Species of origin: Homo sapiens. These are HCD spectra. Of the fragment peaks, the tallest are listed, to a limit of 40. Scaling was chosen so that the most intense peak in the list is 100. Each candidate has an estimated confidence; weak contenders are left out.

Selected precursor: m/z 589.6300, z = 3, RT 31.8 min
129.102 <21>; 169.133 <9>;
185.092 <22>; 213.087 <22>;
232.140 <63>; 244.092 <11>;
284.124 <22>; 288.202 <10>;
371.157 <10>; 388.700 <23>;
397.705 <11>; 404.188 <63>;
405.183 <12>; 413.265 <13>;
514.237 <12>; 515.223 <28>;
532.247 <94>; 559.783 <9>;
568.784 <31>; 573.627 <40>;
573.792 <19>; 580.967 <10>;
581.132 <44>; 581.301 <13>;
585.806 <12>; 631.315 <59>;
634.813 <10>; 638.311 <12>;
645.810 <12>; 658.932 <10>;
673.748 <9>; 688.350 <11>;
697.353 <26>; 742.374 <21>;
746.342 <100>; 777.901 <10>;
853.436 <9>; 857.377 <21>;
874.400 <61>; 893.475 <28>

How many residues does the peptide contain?
17 residues long.

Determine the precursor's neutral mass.
It comes to 1765.868 Da, via (m/z − 1.00728) × 3.

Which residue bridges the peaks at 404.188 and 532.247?
The step is 128.059; glutamine (Q) has residue mass 128.059 and matches it.

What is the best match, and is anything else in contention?
N(+0.98)PASKPTPVQDVQGDGR
Confidence in the match: firm, 99%

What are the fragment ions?
a2 = 185.092, b2 = 213.087, y2 = 232.140, internal QD = 244.092, b3 = 284.124, b4 = 371.157, b8-H2O^2+ = 388.700, b8^2+ = 397.705, y4 = 404.188, y5-H2O = 514.237, y5-NH3 = 515.223, y5 = 532.247, b11-H2O^2+ = 559.783, b11^2+ = 568.784, y6 = 631.315, y12^2+ = 634.813, internal PTPVQD = 638.311, b7 = 697.353, y14^2+ = 742.374, y7 = 746.342, y15^2+ = 777.901, y8-NH3 = 857.377, y8 = 874.400, b9 = 893.475

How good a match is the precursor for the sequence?
The calculated m/z is 589.6271, so the error is +4.9 ppm.

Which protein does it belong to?
Platelet-activating factor acetylhydrolase IB subunit alpha1 (PAFAH1B3, Q15102), residues 6 to 22.

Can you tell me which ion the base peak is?
What appears at m/z 746.342 is y7, namely the last 7 residues (DVQGDGR), charge 1+.